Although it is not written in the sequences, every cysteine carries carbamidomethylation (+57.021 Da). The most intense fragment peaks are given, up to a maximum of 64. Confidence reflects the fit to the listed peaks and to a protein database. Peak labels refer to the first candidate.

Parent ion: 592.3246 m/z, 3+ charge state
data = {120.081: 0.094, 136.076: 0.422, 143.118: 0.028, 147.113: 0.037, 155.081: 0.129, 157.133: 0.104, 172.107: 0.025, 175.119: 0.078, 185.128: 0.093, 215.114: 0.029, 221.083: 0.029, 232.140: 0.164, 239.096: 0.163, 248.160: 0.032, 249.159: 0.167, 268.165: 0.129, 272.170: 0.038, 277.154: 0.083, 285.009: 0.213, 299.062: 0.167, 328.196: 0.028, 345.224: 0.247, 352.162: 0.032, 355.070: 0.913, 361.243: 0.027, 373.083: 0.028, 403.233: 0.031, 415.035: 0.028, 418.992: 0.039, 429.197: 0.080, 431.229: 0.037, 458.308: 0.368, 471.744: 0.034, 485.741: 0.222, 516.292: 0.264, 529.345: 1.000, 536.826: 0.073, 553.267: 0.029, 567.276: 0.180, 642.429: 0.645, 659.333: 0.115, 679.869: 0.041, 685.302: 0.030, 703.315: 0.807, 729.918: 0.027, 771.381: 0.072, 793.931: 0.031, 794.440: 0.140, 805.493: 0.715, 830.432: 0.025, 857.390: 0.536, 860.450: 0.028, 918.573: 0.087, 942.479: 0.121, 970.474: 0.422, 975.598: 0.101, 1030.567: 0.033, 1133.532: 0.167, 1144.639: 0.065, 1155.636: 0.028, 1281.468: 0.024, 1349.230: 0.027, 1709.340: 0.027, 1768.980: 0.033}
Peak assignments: y1 +R = 175.119, y2 +G = 232.140, y3 +L = 345.224, y4 +L = 458.308, y5 +A = 529.345, y6 +L = 642.429, y7 +Y = 805.493, y8 +L = 918.573, y9 +G = 975.598, y10^2 +P = 536.826, b7 = 703.315, b7^2 = 352.162, b9 +PG = 857.390, b9^2 = 429.197, b10 +L = 970.474, b10^2 = 485.741, b11 +Y = 1133.532, b11^2 = 567.276, b13^2 +LA = 659.333, y2-NH3 = 215.114, y3-NH3 = 328.196, b7-H2O = 685.302, a10 = 942.479, internal GP = 155.081, internal LA-CO = 157.133, internal LA = 185.128, internal LY-CO = 249.159, internal PGL = 268.165, internal LY = 277.154, internal PGLY = 431.229, Y immonium = 136.076
Top hit: YRGGPGDPGLYLALLGR
ID confidence: 99%
Other candidates: n/a
PTMs: none
Chemical formula: C81H127N23O22
Monoisotopic mass: 1773.9526 Da
Share of listed intensity explained: 72%
Protein match: Neuferricin (CYB5D2, Q8WUJ1)
Organism: Homo sapiens
Stretches of unproven order: Y1-D7

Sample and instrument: Sample species: Homo sapiens. Digestion was done with trypsin. Peptide fragmentation: HCD.